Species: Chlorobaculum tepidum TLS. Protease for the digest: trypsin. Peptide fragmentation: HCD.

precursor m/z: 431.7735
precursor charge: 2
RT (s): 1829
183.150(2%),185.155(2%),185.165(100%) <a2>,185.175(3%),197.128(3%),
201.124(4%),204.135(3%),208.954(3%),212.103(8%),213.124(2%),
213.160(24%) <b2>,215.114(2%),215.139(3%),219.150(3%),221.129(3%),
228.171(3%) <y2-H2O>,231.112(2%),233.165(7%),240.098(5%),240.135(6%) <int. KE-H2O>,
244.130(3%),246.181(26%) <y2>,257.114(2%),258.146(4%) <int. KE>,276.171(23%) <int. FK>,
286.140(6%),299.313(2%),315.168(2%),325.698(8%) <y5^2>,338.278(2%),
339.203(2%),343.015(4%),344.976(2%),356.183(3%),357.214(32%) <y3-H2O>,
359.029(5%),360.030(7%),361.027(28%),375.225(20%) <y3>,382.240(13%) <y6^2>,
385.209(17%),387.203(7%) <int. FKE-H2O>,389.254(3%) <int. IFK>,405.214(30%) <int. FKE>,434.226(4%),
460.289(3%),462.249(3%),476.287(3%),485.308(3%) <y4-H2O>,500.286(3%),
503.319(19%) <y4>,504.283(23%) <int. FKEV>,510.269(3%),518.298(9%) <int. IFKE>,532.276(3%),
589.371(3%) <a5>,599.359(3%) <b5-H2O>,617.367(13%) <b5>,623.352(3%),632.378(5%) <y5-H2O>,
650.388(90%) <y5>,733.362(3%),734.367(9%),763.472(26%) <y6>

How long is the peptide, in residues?
A total of 7 residues.

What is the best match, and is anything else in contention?
1. VIFKEVK: confident, 99%

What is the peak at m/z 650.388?
m/z 650.388 represents y5, namely the last 5 residues (FKEVK), charge 1+.

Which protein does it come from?
arsenite-transporting ATPase (CT0348, Q8KFH8), residues 404 to 410.